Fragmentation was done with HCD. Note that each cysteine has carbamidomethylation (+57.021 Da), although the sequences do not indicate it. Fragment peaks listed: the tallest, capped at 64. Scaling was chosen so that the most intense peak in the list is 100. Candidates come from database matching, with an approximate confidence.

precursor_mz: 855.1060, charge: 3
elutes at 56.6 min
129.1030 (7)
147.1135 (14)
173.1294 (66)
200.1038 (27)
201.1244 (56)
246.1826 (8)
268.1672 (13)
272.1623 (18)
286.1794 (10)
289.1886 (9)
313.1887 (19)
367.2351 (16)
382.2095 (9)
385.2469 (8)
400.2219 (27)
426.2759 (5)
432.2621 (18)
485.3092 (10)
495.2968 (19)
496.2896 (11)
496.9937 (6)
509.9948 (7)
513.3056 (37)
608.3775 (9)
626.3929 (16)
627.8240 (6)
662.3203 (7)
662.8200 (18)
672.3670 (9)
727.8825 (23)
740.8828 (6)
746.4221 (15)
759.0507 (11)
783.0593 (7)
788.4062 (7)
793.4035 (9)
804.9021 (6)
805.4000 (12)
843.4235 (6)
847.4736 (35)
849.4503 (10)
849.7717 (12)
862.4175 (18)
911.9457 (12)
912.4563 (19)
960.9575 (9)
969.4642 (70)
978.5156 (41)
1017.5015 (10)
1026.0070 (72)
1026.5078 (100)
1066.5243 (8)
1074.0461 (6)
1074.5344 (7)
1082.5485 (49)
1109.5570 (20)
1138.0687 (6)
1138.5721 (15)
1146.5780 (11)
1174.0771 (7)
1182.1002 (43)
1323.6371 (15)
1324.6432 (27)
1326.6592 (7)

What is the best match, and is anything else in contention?
SIAQLIDVDEKNQMMTTNVWVK 99%

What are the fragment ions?
* 147.1135 = y1+
* 246.1826 = y2+
* 432.2621 = y3+
* 746.4221 = y6+
* 847.4736 = y7+
* 978.5156 = y8+
* 1109.5570 = y9+
* 804.9021 = y13++
* 862.4175 = y14++
* 911.9457 = y15++
* 969.4642 = y16++
* 1026.0070 = y17++
* 1082.5485 = y18++
* 1146.5780 = y19++
* 1182.1002 = y20++
* 788.4062 = y20+++
* 201.1244 = b2+
* 272.1623 = b3+
* 400.2219 = b4+
* 513.3056 = b5+
* 626.3929 = b6+
* 727.8825 = b13++
* 793.4035 = b14++
* 1066.5243 = b19++
* 129.1030 = y1-H2O+
* 960.9575 = y16-NH3++
* 1017.5015 = y17-NH3++
* 1138.0687 = y19-NH3++
* 382.2095 = b4-H2O+
* 495.2968 = b5-H2O+
* 608.3775 = b6-H2O+
* 173.1294 = a2+
* 485.3092 = a5+
* 200.1038 = int. AQ
* 313.1887 = int. IAQ
* 426.2759 = int. IAQL
* 1026.5078 = y17++ iso1
* 1138.5721 = y19-NH3++ iso1